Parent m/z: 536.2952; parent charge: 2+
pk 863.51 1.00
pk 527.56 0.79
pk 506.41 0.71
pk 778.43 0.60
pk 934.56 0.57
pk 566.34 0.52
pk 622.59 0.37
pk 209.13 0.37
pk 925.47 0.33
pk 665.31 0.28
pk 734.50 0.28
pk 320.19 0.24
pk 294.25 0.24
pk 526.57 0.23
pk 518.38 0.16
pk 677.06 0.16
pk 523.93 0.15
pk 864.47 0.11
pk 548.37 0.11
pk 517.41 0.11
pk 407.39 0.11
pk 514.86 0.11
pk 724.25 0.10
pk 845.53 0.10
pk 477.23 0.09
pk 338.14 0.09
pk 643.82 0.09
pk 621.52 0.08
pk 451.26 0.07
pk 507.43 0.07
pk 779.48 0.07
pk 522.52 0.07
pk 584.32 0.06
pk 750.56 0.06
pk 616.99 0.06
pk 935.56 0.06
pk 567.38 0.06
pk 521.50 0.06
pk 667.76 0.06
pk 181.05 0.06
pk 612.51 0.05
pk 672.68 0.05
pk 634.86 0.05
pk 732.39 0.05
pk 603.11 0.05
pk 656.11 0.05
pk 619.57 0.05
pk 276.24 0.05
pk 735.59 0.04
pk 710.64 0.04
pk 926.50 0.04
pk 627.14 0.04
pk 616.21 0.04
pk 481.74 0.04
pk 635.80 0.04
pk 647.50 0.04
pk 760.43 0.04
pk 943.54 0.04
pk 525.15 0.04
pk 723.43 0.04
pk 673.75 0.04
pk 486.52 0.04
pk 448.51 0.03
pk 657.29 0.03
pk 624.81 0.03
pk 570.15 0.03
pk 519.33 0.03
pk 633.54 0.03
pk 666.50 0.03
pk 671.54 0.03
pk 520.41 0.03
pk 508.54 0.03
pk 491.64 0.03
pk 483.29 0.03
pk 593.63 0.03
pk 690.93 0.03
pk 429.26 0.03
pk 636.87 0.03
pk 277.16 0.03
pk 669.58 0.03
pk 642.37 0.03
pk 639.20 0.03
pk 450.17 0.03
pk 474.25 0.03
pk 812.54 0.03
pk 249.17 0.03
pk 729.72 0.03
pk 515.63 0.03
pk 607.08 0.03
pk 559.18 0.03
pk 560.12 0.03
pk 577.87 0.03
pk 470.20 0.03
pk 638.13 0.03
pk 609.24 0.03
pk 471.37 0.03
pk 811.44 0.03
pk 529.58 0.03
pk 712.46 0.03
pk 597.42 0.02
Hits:
#1 HAELDVLFK	almost certain, 99%
Chemical formula: C50H78N12O14
Precursor error: -0.2 ppm
Intensity explained: 64%
Cleavages seen: 8 of 8
Protein match: Novel STAND NTPase 3 domain-containing protein (CGI_10026128, K1QTJ2)
Organism: Magallana gigas
Residues whose order the peaks leave open: none
Fragment ions: 209.13 b2; 276.24 y2-H2O; 294.25 y2; 320.19 b3-H2O; 338.14 b3; 407.39 y3; 451.26 b4; 506.41 y4; 507.43 y4 iso1; 527.56 prec-H2O++; 548.37 b5-H2O; 566.34 b5; 567.38 b5 iso1; 665.31 b6; 666.50 b6 iso1; 734.50 y6; 735.59 y6 iso1; 760.43 b7-H2O; 778.43 b7; 779.48 b7 iso1; 845.53 y7-H2O; 863.51 y7; 864.47 y7 iso1; 925.47 b8; 926.50 b8 iso1; 934.56 y8; 935.56 y8 iso1

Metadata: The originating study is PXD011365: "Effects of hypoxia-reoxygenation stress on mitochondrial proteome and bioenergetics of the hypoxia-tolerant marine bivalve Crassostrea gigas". Sample organism: Magallana gigas. Experimental condition: material: gill mitochondria. Protein cleavage by trypsin. MS2 fragmentation method: CID. The fragment scans are low resolution (about ±0.5 m/z).